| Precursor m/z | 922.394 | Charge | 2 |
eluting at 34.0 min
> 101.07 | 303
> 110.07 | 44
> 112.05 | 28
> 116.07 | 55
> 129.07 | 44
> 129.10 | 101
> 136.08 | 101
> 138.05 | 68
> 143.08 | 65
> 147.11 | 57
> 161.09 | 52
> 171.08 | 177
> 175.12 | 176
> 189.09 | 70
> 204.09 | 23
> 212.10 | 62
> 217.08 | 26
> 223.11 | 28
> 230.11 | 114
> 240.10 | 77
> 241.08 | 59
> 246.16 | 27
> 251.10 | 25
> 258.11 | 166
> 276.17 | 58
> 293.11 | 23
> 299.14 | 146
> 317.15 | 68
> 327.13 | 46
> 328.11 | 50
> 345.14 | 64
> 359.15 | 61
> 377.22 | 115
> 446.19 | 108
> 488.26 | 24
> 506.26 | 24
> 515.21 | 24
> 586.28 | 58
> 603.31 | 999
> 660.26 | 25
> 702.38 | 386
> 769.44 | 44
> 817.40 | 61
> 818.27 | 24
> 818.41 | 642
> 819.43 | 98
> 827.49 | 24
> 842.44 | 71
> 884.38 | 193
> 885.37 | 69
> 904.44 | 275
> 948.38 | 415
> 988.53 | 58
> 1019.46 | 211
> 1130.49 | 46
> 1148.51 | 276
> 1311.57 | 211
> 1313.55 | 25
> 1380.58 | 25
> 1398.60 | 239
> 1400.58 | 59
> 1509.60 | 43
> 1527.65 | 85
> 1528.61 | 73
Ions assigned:
175.12,y1+
276.17,y2+
377.22,y3+
506.26,y4+
603.31,y5+
702.38,y6+
817.40,y7+
904.44,y8+
1019.46,y9+
1148.51,y10+
1311.57,y11+
1398.60,y12+
1527.65,y13+
189.09,b2+
317.15,b3+
446.19,b4+
586.28,y5-NH3+
1130.49,y10-H2O+
1380.58,y12-H2O+
171.08,b2-H2O+
299.14,b3-H2O+
515.21,b5-H2O+
161.09,a2+
212.10,int. TQ-H2O
217.08,int. ES
223.11,int. SY-CO
230.11,int. TQ
240.10,int. QE-H2O
251.10,int. SY
258.11,int. QE
293.11,int. YE
327.13,int. QES-H2O
345.14,int. QES
359.15,int. TQE
101.07,immonium Q
136.08,immonium Y
Candidate peptides:
  STQESYEDSDVPETTR: 99%
Modified residues: none; Chemical formula: C74H114N20O35; Monoisotopic mass: 1842.7755 Da; Matched intensity: 66%; Backbone bonds with an ion: 14 of 15; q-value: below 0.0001; From protein: Guanine nucleotide-binding protein-like 1 (Ns4, Q9VIJ9); Organism: Drosophila melanogaster; Residues whose order the peaks leave open: S1-T2

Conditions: Organism: Drosophila melanogaster. Protein cleavage by trypsin. Fragment spectra were generated by HCD and measured on Q Exactive.